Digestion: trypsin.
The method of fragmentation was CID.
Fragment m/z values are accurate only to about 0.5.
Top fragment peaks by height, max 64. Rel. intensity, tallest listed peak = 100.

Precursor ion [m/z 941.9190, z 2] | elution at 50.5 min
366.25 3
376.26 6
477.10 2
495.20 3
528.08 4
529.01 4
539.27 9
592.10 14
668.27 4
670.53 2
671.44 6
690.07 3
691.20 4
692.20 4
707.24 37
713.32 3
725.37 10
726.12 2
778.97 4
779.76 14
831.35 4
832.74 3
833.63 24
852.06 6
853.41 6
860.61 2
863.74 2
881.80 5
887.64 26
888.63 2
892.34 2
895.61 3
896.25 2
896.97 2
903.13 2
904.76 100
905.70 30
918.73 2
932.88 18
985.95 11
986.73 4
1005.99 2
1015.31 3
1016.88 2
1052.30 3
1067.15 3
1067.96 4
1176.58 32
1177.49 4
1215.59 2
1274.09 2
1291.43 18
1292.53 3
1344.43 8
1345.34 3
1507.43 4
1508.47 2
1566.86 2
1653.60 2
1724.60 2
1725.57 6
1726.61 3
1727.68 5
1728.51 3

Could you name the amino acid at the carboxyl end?
K, that is, lysine.

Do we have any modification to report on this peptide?
Yes, the peptide bears a TMT 6/10/11-plex tag on the N-terminus, carbamidomethylation on C2, carbamidomethylation on C7 and a TMT 6/10/11-plex tag on K11.

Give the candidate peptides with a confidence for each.
1. (+229.16)-SC(+57.02)DDGQC(+57.02)YEYK(+229.16) (confidence 0.99)

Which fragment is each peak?
376.26 -> y1, 477.10 -> b2, 539.27 -> y2, 592.10 -> b3, 668.27 -> y3, 707.24 -> b4, 831.35 -> y4, 892.34 -> b6, 932.88 -> precursor-H2O²⁺, 1052.30 -> b7, 1176.58 -> y7, 1177.49 -> y7 M+1, 1291.43 -> y8, 1292.53 -> y8 M+1, 1344.43 -> b9, 1345.34 -> b9 M+1, 1507.43 -> b10, 1508.47 -> b10 M+1

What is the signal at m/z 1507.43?
The signal at m/z 1507.43 is annotated b10: the first 10 residues (SCDDGQCYEY), charge 1+.

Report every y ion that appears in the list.
y1, y2, y3, y4, y7 and y8.